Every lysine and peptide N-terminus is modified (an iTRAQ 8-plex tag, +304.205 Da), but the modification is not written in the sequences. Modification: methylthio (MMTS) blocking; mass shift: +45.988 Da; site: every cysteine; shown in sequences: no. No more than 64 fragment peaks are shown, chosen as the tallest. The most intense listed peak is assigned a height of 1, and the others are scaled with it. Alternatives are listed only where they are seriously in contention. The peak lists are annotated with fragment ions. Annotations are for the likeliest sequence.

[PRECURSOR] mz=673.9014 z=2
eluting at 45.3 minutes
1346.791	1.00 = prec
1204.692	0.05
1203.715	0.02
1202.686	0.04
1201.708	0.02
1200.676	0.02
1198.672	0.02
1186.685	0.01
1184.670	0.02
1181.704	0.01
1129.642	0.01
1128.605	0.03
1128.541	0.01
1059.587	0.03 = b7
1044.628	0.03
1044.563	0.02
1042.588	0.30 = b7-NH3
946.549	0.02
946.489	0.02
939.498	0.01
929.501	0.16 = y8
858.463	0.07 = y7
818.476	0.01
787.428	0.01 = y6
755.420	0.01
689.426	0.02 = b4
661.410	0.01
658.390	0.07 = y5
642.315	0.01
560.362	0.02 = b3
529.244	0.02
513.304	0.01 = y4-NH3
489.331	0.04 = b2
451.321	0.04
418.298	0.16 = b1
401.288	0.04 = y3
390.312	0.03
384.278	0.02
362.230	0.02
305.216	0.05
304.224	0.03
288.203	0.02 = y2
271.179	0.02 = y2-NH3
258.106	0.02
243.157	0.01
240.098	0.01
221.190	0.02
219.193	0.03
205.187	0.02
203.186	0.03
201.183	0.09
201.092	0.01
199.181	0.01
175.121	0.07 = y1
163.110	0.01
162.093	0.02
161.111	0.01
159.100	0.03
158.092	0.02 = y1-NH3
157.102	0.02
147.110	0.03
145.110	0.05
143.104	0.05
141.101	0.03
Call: LAAEQELIR, 0.99
Modifications: only the fixed ones; Error: +0.8 ppm; Share of listed intensity explained: 65%; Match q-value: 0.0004; Protein match: Plectin (PLEC, Q15149); Protein's organism: Homo sapiens; Observed mass: 1345.788 Da

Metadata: Species of origin: Homo sapiens. Digestion was done with trypsin. Measurements were performed with TripleTOF 5600 as the instrument.